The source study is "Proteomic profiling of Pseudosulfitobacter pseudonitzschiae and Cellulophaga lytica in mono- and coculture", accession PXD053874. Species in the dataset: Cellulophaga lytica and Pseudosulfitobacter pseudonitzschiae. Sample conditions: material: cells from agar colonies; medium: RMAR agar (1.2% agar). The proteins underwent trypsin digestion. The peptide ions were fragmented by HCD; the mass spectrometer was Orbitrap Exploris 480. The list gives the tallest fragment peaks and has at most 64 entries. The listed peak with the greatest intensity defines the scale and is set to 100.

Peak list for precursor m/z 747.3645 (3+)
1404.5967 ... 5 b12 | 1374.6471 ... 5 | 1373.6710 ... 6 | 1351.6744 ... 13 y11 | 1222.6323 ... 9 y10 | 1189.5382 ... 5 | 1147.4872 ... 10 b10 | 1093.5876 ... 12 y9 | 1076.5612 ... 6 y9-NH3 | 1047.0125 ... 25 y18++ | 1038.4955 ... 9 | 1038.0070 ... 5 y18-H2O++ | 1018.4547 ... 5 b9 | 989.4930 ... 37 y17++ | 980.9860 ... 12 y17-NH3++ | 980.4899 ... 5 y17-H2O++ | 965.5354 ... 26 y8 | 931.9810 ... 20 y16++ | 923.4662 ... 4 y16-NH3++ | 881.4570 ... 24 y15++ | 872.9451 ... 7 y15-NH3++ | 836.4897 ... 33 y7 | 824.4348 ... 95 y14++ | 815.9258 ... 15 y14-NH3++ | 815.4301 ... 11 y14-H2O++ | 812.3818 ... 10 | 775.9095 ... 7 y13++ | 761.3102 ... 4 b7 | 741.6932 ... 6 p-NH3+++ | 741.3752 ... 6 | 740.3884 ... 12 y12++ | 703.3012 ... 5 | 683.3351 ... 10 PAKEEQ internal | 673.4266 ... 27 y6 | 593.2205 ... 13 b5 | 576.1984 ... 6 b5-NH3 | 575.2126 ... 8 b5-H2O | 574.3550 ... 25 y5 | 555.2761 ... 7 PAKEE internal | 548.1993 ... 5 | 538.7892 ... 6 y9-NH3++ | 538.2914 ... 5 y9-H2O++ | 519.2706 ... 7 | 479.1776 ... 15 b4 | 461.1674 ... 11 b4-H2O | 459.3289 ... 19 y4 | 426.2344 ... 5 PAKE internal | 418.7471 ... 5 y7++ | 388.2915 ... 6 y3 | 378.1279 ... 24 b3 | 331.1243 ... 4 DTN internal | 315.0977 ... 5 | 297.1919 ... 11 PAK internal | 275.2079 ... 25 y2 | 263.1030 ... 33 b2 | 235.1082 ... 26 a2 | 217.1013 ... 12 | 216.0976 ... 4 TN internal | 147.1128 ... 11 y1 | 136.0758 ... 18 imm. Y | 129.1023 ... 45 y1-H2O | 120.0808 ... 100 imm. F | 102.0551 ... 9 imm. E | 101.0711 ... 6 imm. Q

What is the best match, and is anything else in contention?
FDDTNPAKEEQEYVDAIKK
Assignment confidence: 99%